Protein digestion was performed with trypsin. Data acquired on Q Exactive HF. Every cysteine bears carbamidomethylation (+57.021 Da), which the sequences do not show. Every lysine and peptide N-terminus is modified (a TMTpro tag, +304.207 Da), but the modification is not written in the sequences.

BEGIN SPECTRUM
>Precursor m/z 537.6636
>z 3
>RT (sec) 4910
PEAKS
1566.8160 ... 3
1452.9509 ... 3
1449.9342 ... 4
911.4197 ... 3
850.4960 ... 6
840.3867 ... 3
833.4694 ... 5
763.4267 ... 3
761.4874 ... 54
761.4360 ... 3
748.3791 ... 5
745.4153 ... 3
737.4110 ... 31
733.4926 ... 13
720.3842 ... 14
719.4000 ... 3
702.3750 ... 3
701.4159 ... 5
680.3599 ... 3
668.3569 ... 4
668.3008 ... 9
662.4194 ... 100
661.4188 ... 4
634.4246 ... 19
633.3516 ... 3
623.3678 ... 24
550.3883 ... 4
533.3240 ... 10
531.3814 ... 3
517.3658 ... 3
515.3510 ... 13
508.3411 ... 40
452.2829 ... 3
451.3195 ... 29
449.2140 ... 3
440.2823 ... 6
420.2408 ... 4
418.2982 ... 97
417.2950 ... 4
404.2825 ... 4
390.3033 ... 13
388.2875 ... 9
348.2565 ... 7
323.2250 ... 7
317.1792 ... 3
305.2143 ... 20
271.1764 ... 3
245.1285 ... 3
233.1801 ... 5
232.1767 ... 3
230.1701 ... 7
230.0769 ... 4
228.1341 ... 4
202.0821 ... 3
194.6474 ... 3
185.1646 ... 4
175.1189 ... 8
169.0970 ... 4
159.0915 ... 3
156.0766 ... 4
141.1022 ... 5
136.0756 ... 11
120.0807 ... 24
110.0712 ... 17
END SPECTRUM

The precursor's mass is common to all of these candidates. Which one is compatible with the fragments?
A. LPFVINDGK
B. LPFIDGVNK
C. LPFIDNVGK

A fits best. Matched b and y ions: 9 for A, 4 for B and 5 for C.

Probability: 0.99
Fragment matches:
120.0807 → imm(F)
202.0821 → internal-ND-CO
228.1341 → internal-IN
230.0769 → internal-ND
245.1285 → internal-PF
305.2143 → tag ion
390.3033 → a1
418.2982 → b1
451.3195 → y1
508.3411 → y2
515.3510 → b2
623.3678 → y3
634.4246 → a3
662.4194 → b3
719.4000 → y4-H2O
720.3842 → y4-NH3
733.4926 → a4
737.4110 → y4
761.4874 → b4
833.4694 → y5-NH3
850.4960 → y5